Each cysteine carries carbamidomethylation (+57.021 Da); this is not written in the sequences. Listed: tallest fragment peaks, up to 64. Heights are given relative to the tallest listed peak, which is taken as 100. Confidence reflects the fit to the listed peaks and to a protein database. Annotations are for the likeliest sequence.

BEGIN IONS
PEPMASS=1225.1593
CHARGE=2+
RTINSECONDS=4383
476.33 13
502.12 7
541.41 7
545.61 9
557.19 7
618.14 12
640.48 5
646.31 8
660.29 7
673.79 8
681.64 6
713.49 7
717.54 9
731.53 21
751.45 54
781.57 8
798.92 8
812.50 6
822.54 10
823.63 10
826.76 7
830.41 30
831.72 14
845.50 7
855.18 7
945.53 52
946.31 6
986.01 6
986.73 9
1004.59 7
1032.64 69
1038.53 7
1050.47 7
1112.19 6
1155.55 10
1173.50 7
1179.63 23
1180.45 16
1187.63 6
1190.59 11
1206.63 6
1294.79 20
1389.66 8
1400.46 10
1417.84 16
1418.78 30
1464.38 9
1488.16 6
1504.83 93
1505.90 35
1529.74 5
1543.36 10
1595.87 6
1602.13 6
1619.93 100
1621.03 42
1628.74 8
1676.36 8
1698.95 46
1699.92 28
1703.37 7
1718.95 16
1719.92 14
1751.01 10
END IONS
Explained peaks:
y7	751.45
y8	822.54
y10	1032.64
y11	1179.63
y12	1294.79
y14	1504.83
y15	1619.93
y16	1718.95
b7	660.29
b8	731.53
b9	830.41
b10	945.53
b12	1155.55
b14	1417.84
b17	1698.95
b8-H2O	713.49
b9-H2O	812.50
y11 13C	1180.45
y14 13C	1505.90
y15 13C	1621.03
b17 13C	1699.92
y16 13C	1719.92
Potential peptides:
#1 IAAFADAAVDPIDFPLAPAYAVPK(+6.02) | 90%
Modifications: a heavy SILAC label on K24 | Precursor mass error: +0.2 ppm | Bond coverage: 9 of 23 | Protein match: Acetyl-CoA acetyltransferase, mitochondrial (Acat1, Q8QZT1) | Position in protein: 309-332 | Organism: Mus musculus | Order not fixed by the main ion series: I1-A7, P11-I12, P15-L16, P18-K24

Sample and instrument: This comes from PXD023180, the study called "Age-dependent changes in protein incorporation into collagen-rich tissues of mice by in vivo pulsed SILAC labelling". Biological source: Mus musculus. Experimental condition: treatment: pulsed SILAC heavy lysine diet. The proteins were cleaved with trypsin. How were the ions fragmented? By CID. Fragments were measured at unit resolution, so match them within 0.5 m/z.